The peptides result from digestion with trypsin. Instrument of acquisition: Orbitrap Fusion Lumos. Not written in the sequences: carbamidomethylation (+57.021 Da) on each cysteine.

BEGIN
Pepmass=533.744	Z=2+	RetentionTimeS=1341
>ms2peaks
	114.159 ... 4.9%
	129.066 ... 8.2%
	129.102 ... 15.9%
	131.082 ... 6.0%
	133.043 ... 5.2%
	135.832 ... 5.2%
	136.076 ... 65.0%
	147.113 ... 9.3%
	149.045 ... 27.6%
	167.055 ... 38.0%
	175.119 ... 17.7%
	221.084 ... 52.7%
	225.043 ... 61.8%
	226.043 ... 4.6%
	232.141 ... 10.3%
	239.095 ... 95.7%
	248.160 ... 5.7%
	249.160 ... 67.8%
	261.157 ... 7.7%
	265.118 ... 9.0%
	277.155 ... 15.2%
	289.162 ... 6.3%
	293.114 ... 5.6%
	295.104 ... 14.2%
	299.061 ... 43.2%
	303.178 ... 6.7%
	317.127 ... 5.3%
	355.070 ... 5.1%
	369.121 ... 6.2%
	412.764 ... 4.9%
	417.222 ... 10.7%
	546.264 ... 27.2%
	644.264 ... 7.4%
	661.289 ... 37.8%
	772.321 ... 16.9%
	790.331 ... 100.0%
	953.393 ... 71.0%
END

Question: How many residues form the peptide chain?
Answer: The peptide has 8 residues.

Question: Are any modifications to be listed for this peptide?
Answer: Modifications to report: none.

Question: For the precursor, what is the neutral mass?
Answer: That works out to 1065.473 Da: (m/z − 1.00728) × 2.

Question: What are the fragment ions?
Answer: y6 at 790.331 | y7 at 953.393 | a2 at 249.160 | imm. Y at 136.076 | y5 at 661.289 | y4 at 546.264 | y1 at 175.119 | y6-H2O at 772.321 | b2 at 277.155 | y3 at 417.222 | y4-NH3++ at 265.118 | y5-NH3 at 644.264 | y2 at 289.162 | internal-YE at 293.114

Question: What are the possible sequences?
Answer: IYEDEQNR
Match confidence: almost certain

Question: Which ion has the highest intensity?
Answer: m/z: 790.331 | Ion: y6 | Description: the last 6 residues (EDEQNR), charge 1+